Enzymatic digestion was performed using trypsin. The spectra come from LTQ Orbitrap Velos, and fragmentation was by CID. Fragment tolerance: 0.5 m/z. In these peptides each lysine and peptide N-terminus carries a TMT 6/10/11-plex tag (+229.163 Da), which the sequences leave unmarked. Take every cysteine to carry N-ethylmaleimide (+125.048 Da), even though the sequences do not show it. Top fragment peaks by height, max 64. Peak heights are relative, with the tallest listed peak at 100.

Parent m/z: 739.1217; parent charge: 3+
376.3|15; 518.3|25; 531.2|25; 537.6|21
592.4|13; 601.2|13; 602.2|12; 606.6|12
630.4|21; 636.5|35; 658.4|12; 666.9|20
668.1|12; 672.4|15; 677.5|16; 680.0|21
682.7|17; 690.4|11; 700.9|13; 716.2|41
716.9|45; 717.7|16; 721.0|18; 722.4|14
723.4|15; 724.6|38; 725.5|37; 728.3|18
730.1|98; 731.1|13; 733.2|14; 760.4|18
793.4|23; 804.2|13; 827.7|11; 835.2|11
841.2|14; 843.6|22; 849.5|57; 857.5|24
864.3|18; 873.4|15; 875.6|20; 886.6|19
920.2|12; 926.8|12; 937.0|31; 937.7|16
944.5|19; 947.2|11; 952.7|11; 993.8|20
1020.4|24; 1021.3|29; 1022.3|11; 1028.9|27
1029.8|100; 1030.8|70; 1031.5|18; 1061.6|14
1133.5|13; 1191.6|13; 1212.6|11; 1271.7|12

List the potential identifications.
LTSVLNSPLWKPVFR - almost certain

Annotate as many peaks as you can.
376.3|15 ?; 518.3|25 y4; 531.2|25 ?; 537.6|21 ?
592.4|13 ?; 601.2|13 ?; 602.2|12 ?; 606.6|12 ?
630.4|21 b4; 636.5|35 y8++; 658.4|12 ?; 666.9|20 ?
668.1|12 ?; 672.4|15 ?; 677.5|16 ?; 680.0|21 y9++
682.7|17 ?; 690.4|11 ?; 700.9|13 ?; 716.2|41 ?
716.9|45 ?; 717.7|16 ?; 721.0|18 ?; 722.4|14 ?
723.4|15 ?; 724.6|38 ?; 725.5|37 ?; 728.3|18 ?
730.1|98 ?; 731.1|13 ?; 733.2|14 precursor-H2O+++; 760.4|18 ?
793.4|23 y11++; 804.2|13 ?; 827.7|11 ?; 835.2|11 ?
841.2|14 ?; 843.6|22 ?; 849.5|57 b11++; 857.5|24 b6
864.3|18 ?; 873.4|15 ?; 875.6|20 y5; 886.6|19 y13++
920.2|12 ?; 926.8|12 ?; 937.0|31 y14++; 937.7|16 ?
944.5|19 b7; 947.2|11 ?; 952.7|11 ?; 993.8|20 ?
1020.4|24 ?; 1021.3|29 b14++; 1022.3|11 ?; 1028.9|27 ?
1029.8|100 ?; 1030.8|70 ?; 1031.5|18 ?; 1061.6|14 y6
1133.5|13 ?; 1191.6|13 ?; 1212.6|11 ?; 1271.7|12 y8

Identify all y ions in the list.
y4, y5, y6, y8, y9, y11, y13 and y14.